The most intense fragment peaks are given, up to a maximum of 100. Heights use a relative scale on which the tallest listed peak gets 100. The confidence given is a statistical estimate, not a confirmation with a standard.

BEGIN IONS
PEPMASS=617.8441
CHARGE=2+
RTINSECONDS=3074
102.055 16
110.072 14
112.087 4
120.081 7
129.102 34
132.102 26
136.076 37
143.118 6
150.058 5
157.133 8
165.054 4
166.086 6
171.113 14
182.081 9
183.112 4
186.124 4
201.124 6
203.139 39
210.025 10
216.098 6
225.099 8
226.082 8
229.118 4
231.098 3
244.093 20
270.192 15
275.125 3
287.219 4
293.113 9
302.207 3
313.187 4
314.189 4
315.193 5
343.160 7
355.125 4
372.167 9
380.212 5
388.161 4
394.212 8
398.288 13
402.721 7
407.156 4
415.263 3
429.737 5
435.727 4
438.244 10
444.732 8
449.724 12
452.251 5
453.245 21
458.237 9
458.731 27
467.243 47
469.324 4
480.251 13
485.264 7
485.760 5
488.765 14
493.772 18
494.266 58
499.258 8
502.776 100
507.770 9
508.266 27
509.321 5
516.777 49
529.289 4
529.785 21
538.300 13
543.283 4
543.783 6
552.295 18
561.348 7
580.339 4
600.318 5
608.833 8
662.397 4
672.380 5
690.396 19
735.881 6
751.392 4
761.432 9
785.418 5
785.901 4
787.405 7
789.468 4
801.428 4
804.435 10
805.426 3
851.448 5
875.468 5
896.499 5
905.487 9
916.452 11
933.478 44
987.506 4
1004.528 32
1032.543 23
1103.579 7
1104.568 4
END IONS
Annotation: y1 +L 132.102 | y2 +A 203.139 | y3 +V 302.207 | b2 +RL 270.192 | b3 +K 398.288 | b4 +Y 561.348 | b5 +E 690.396 | b6 +N 804.435 | b6²⁺ 402.721 | b7 +E 933.478 | b7²⁺ 467.243 | b8 +V 1032.543 | b8²⁺ 516.777 | b9 +A 1103.579 | b9²⁺ 552.295 | b5-H2O 672.380 | b6-NH3 787.405 | b6-NH3²⁺ 394.212 | b7-NH3 916.452 | b7-H2O²⁺ 458.237 | b7-NH3²⁺ 458.731 | b8-H2O²⁺ 507.770 | b8-NH3²⁺ 508.266 | b9-NH3²⁺ 543.783 | a5 662.397 | a7 905.487 | prec-H2O²⁺ 608.833 | internal-VA-CO 143.118 | internal-VA 171.113 | internal-EV-CO 201.124 | internal-EN-CO 216.098 | internal-EN-H2O 226.082 | internal-EV 229.118 | internal-EN 244.093 | internal-YE 293.113 | internal-NEV 343.160 | internal-YEN 407.156 | immonium E 102.055 | immonium R-NH3 112.087 | immonium Y 136.076
Peptide call: RLKYENEVAL, 0.99
Mods: none
Formula: C55H91N15O17
Calculated monoisotopic mass: 1233.6717 Da
Mass error: +1.5 ppm
Explained intensity: 50%
From protein: Keratin, type I cytoskeletal 10 (KRT10, P13645)
Location: 235-244
Organism: Homo sapiens
Observed mass: 1233.674 Da
Residues the ladder does not order: R1-L2

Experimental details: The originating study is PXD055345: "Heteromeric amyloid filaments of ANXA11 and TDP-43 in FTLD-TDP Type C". The material is from Homo sapiens. Conditions of this sample: material: prefrontal cortex, sarkosyl-insoluble filament extract; clinical group: FTLD-TDP type C; extract: sarkosyl-insoluble, chymotrypsin digest; fraction: 3. Enzyme used for proteolysis: chymotrypsin. Spectra were acquired by HCD fragmentation; the instrument was Q Exactive Plus.